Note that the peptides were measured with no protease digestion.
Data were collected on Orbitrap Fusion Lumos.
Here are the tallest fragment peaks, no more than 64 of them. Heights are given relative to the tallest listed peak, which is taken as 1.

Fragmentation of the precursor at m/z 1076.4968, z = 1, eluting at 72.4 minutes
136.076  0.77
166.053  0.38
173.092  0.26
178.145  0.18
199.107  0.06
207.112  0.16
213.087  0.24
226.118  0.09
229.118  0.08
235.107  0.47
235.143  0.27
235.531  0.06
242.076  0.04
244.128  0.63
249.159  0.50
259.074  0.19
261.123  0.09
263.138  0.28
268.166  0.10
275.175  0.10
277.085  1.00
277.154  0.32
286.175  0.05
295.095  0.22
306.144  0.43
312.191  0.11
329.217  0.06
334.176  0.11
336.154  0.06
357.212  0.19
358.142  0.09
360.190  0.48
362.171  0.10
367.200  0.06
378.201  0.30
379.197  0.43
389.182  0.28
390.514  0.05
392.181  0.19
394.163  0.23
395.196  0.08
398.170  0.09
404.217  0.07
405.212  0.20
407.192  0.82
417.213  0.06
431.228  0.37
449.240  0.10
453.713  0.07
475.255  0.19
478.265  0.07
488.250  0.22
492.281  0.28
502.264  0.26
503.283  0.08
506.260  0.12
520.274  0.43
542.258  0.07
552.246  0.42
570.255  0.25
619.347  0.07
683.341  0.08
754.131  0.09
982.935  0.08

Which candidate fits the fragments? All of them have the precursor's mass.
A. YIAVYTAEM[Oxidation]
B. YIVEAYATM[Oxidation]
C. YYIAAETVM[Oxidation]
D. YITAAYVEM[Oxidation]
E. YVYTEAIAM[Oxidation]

Select D (YITAAYVEM[Oxidation]).

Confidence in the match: secure
Fragment ions: 166.05 [y1]; 295.10 [y2]; 394.16 [y3]; 277.15 [b2]; 378.20 [b3]; 449.24 [b4]; 520.27 [b5]; 683.34 [b6]; 277.09 [y2-H2O]; 431.23 [b4-H2O]; 502.26 [b5-H2O]; 249.16 [a2]; 492.28 [a5]; 226.12 [TAA-H2O internal]; 244.13 [TAA internal]; 268.17 [ITA-H2O internal]; 286.18 [ITA internal]; 306.14 [AAY internal]; 334.18 [AYV internal]; 357.21 [ITAA internal]; 392.18 [YVE internal]; 405.21 [AAYV internal]; 407.19 [TAAY internal]; 136.08 [immonium Y]